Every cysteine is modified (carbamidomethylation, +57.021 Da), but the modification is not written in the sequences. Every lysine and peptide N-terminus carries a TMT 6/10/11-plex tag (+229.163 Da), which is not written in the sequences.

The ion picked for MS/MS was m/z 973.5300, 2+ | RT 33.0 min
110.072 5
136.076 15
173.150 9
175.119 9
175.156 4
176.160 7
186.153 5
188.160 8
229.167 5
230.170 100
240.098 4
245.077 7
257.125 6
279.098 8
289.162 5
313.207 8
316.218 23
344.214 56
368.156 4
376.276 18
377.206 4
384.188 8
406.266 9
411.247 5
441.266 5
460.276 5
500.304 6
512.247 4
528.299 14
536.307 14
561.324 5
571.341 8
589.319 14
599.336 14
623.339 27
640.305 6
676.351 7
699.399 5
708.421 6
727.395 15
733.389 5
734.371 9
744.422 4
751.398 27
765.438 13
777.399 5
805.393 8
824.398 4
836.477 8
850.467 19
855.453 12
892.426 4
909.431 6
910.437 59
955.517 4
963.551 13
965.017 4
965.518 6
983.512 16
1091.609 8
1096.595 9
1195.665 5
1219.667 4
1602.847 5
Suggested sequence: NPSAQQQLVQSCK (prob. 0.99)
Molecular formula: C76[13C]8H142N22[15N]2O26S; Monoisotopic mass: 1945.0457 Da; Precursor error: -0.1 ppm; Intensity explained: 64%; Bonds covered: 12 of 12; Source protein: Talin-2 (Tln2, Q71LX4); Neutral mass: 1945.045 Da; Order not fixed by the main ion series: none
Fragment assignments: 376.276 is y1, 536.307 is y2, 623.339 is y3, 751.398 is y4, 850.467 is y5, 963.551 is y6, 1091.609 is y7, 1219.667 is y8, 1602.847 is y12, 344.214 is b1, 441.266 is b2, 528.299 is b3, 599.336 is b4, 727.395 is b5, 855.453 is b6, 983.512 is b7, 1096.595 is b8, 1195.665 is b9, 733.389 is y4-H2O, 734.371 is y4-NH3, 316.218 is a1, 500.304 is a3, 571.341 is a4, 699.399 is a5, 955.517 is a7, 965.017 is precursor-NH3++, 257.125 is internal QQ, 384.188 is internal PSAQ, 512.247 is internal PSAQQ, 640.305 is internal PSAQQQ, 230.170 is tag ion, 965.518 is precursor-NH3++ iso1

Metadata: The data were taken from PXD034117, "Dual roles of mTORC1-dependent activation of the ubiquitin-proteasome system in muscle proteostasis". This sample is of Mus musculus origin. Experimental condition: material: skeletal muscle. enzyme=trypsin. Instrument for these spectra: Q Exactive HF.